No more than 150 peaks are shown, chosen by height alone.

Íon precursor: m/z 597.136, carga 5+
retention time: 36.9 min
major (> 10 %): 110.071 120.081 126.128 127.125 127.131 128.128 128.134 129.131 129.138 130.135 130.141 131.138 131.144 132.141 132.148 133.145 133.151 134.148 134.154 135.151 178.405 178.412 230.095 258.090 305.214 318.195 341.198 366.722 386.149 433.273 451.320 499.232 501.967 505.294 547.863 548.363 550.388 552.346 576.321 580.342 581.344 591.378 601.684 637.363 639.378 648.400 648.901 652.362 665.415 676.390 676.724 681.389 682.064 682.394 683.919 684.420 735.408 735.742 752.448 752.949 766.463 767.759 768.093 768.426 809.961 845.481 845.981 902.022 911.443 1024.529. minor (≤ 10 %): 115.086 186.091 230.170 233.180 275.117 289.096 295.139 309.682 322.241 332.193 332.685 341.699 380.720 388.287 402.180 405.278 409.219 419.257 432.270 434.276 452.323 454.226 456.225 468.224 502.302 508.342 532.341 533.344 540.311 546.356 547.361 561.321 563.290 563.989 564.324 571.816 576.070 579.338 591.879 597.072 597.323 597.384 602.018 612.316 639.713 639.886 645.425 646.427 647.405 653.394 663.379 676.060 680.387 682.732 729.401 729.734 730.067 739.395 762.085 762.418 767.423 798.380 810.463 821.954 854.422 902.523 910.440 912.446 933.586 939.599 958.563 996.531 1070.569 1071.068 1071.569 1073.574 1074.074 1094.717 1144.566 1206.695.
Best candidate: [TMTpro]-QFTPC[Carbamidomethyl]QLLADHANSPNK[TMTpro]K[TMTpro] 99%
Chemical formula: C113[13C]21H216N30[15N]6O37S | Calculated monoisotopic mass: 2980.6374 Da | Share of listed intensity explained: 68% | Protein: Trifunctional enzyme subunit alpha, mitochondrial (HADHA, P40939) | Position in protein: 743-760 | Species: Homo sapiens | Neutral mass: 2980.644 Da
Annotated peaks: 433.273 [b1] | 580.342 [b2] | 681.389 [b3] | 451.320 [y1] | 120.081 [immonium F] | 547.863 [y4^2] | 133.145 [reporter] | 767.759 [y15^3] | 648.400 [y6^2] | 134.154 [reporter] | 683.919 [y7^2] | 386.149 [PC[Carbamidomethyl]Q internal] | 768.093 [y15^3 isotope] | 127.131 [reporter] | 735.408 [y14^3] | 258.090 [PC[Carbamidomethyl] internal] | 128.128 [reporter] | 735.742 [y14^3 isotope] | 133.151 [reporter] | 132.141 [reporter] | 132.148 [reporter] | 135.151 [reporter] | 129.131 [reporter] | 126.128 [reporter] | 845.481 [y10^2] | 130.141 [reporter] | 129.138 [reporter] | 591.378 [y5^2] | 682.394 [y13^3 isotope] | 639.378 [y12^3] | 752.448 [y8^2] | 128.134 [reporter] | 601.684 [y11^3] | 230.095 [PC[Carbamidomethyl]-CO internal] | 127.125 [reporter] | 131.144 [reporter] | 130.135 [reporter] | 581.344 [b2 isotope] | 902.022 [y11^2] | 552.346 [a2] | 131.138 [reporter] | 845.981 [y10^2 isotope] | 768.426 [y15^3 2nd isotope] | 809.961 [y9^2] | 648.901 [y6^2 isotope] | 305.214 [cleaved tag] | 134.148 [reporter] | 752.949 [y8^2 isotope] | 548.363 [y4^2 isotope] | 110.071 [immonium H] | 684.420 [y7^2 isotope] | 682.064 [y13^3] | 499.232 [PC[Carbamidomethyl]QL internal] | 501.967 [y8^3] | 663.379 [b3-H2O] | 289.096 [C[Carbamidomethyl]Q internal] | 434.276 [b1 isotope] | 639.713 [y12^3 isotope] | 958.563 [y12^2] | 402.180 [C[Carbamidomethyl]QL internal] | 405.278 [a1] | 902.523 [y11^2 isotope] | 591.879 [y5^2 isotope] | 653.394 [a3] | 602.018 [y11^3 isotope] | 563.989 [y10^3] | 810.463 [y9^2 isotope] | 612.316 [PC[Carbamidomethyl]QLL internal] | 564.324 [y10^3 isotope] | 502.302 [y8^3 isotope] | 452.323 [y1 isotope] | 1094.717 [y4] | 682.732 [y13^3 2nd isotope] | 540.311 [y9^3]

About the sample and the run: Derived from Homo sapiens. The enzyme used for digestion was trypsin. Tandem mass spectra were obtained on Orbitrap Fusion Lumos by means of HCD fragmentation.